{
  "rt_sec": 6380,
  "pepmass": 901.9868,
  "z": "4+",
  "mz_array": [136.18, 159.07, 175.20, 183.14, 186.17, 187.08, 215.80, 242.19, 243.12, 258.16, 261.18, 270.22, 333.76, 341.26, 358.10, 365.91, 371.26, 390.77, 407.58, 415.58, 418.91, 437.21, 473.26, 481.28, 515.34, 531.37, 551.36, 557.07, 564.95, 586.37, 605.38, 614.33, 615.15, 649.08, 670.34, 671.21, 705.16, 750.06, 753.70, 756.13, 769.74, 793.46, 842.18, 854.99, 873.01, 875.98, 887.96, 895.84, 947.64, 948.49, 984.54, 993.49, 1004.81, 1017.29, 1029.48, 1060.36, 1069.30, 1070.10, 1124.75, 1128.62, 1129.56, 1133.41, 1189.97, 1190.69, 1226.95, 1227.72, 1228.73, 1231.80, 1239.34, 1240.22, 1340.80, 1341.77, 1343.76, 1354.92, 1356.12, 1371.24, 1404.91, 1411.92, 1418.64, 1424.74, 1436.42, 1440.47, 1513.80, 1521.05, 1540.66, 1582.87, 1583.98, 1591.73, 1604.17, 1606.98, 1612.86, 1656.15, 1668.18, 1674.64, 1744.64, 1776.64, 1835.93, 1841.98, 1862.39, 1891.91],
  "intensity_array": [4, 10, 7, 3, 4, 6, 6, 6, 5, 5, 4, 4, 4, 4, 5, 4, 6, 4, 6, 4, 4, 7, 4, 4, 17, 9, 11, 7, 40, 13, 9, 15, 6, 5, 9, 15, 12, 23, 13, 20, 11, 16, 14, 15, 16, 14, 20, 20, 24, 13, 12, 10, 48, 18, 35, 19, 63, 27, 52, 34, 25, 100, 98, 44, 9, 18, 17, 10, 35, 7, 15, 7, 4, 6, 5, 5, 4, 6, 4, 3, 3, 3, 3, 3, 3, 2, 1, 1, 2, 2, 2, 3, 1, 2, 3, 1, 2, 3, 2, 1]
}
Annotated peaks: 175.20 y1; 769.74 y12^2; 1004.81 y17^2; 670.34 y17^3; 1069.30 y18^2; 1133.41 y19^2; 756.13 y19^3; 1189.97 y20^2; 793.46 y20^3; 1239.34 y21^2; 187.08 b2; 1029.48 b9; 515.34 b9^2; 1128.62 b10; 564.95 b10^2; 1227.72 b11; 614.33 b11^2; 1340.80 b12; 671.21 b12^2; 1513.80 b27^2; 270.22 y2-H2O; 1060.36 y18-H2O^2; 1411.92 b25-H2O^2; 1440.47 b26-H2O^2; 159.07 a2; 705.16 y11^2 or b6; 875.98 b16-H2O^2 or y14^2; 947.64 y16^2 or b25^3; 136.18 immonium Y; 1129.56 b10 isotope; 1228.73 b11 isotope; 1341.77 b12 isotope
Putative peptide: SVYAHFPINVVIQENGSLVEIRNFLGEKYIR (confidence 90%)
Modified residues: none; Chemical formula: C166H258N44O46; Monoisotopic mass: 3603.9202 Da; Cleavages seen: 10 of 30; Measured neutral mass: 3603.918 Da

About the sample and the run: The specimen is from Homo sapiens. Sample conditions: strain: MDA-MB-231; material: cell lysate; treatment: plated on fibrillar type I collagen; time: 90 min on collagen; extract: anti-GFP immunoprecipitation (GFP-Trap), on-bead digest. Cleaved with trypsin. Measured on Orbitrap Fusion (HCD). Fragment tolerance: 0.5 m/z.